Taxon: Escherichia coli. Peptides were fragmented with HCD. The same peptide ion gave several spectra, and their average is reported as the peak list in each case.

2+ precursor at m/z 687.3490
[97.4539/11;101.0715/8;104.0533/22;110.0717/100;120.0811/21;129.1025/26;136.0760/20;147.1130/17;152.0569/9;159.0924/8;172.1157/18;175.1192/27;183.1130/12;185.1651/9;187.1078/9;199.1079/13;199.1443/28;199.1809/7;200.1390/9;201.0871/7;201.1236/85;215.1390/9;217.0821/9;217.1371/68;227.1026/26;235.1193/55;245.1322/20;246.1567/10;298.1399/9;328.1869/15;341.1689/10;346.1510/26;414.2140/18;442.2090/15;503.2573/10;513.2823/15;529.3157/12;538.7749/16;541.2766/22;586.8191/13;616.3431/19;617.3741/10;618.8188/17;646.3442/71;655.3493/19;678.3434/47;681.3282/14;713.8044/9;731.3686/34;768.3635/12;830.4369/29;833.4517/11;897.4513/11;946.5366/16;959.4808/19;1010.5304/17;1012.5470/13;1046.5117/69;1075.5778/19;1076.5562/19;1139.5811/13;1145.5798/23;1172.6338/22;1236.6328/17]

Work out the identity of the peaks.
m/z 101.0715: imm(Q)
m/z 175.1192: y1
m/z 201.1236: a2
m/z 246.1567: y2
m/z 328.1869: b3
m/z 503.2573: y4
m/z 616.3431: y5
m/z 678.3434: precursor-H2O^2
m/z 731.3686: y6
m/z 830.4369: y7
m/z 959.4808: y8
m/z 1046.5117: y9
m/z 1145.5798: y10

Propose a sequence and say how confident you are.
* DIVSEVDLQEAR (0.99)

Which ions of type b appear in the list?
b3.

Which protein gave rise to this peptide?
Nucleotide-binding protein YajQ (yajQ, P0A8E7), residues 5 to 16.

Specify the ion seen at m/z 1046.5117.
The peak at m/z 1046.5117 comes from y9, that is, the last 9 residues (SEVDLQEAR), charge 1+.

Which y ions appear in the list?
y1, y2, y4, y5, y6, y7, y8, y9 and y10.